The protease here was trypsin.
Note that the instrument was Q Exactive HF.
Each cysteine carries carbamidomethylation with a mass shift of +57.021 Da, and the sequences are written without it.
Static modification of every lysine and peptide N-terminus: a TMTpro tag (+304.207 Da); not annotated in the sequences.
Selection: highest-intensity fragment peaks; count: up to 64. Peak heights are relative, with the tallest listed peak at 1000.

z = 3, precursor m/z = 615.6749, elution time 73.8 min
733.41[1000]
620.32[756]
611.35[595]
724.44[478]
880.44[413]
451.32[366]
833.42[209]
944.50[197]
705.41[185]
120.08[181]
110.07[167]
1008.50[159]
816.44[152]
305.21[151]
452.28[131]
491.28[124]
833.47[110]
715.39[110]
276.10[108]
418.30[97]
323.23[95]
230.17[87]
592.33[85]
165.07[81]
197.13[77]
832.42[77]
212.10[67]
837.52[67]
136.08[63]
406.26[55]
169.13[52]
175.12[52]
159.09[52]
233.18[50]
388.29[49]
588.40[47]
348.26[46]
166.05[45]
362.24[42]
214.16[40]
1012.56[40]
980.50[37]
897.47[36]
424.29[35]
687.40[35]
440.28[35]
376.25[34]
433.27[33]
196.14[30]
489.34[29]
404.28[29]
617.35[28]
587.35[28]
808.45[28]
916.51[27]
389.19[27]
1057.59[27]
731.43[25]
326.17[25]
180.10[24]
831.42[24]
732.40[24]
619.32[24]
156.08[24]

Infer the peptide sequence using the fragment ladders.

For precursor m/z 615.6749 and charge 3+: neutral mass 1844.003 Da.

Starting from water plus a proton (19.018), the y series reads from the C-terminus:
y1 451.32: +432.30 = K(+304.21)
y2 611.35: +160.03 = C(+57.02)
y3 724.44: +113.09 = L/I
y4 837.52: +113.08 = L/I
Gap from the last y ion to MH+: 1007.49 = residues left unassigned

b series, read from the N-terminus, starting from a proton (1.007):
b1 362.24: +361.23 = G with the terminal +304.21
b2 491.28: +129.04 = E
b3 620.32: +129.04 = E
b4 733.41: +113.09 = L/I
b5 880.44: +147.03 = M(+15.99)
b6 1008.50: +128.06 = Q

The matching peptide is GEELM(ox)QILCK; 1844.003 Da is its calculated mass. The steps do not tell L from I, so the letters chosen there are not shown by the ladders.

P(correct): 99%
Annotation:
- y1, 451.32
- y2, 611.35
- y3, 724.44
- y4, 837.52
- b1, 362.24
- b2, 491.28
- b3, 620.32
- b4, 733.41
- b5, 880.44
- b6, 1008.50
- b4-H2O, 715.39
- b5-CH4SO, 816.44
- b6-CH4SO, 944.50
- b7-CH4SO, 1057.59
- a3, 592.33
- a4, 705.41
- a6, 980.50
- internal M(ox)Q, 276.10
- internal LM(ox)Q, 389.19
- tag ion, 305.21